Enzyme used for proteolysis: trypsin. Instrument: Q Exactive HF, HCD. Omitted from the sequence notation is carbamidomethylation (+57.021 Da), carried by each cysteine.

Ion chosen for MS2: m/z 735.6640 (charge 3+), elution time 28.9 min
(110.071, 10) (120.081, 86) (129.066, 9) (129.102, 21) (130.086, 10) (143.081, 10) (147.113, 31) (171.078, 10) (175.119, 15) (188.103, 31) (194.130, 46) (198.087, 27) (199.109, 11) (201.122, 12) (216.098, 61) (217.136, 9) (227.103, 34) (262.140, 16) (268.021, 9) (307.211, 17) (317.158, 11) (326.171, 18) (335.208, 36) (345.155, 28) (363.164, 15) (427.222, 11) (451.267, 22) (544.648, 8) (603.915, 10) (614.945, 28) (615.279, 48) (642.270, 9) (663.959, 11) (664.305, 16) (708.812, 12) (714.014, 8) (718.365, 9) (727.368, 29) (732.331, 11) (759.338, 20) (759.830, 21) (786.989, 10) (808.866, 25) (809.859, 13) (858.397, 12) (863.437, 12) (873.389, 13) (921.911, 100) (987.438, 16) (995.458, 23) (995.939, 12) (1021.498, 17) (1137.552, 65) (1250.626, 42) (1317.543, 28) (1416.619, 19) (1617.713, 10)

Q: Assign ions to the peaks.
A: H immonium 110.071, F immonium 120.081, y1-H2O 129.102, y1-NH3 130.086, y1 147.113, a2 188.103, b2-H2O 198.087, int(PE-CO) 199.109, int(VT) 201.122, b2 216.098, int(PE) 227.103, y2 262.140, int(PEV) 326.171, b3-H2O 345.155, b3 363.164, int(PEVT) 427.222, y16+++ 614.945, y16+++ 13C 615.279, y12++ 708.812, y13++ 759.338, y14++ 808.866, y15++ 873.389, y16++ 921.911, y8 987.438, y17++ 995.458, y11 1317.543, y12 1416.619

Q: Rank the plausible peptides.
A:
  NTFPEVTVNSEEHDNMVDK	99%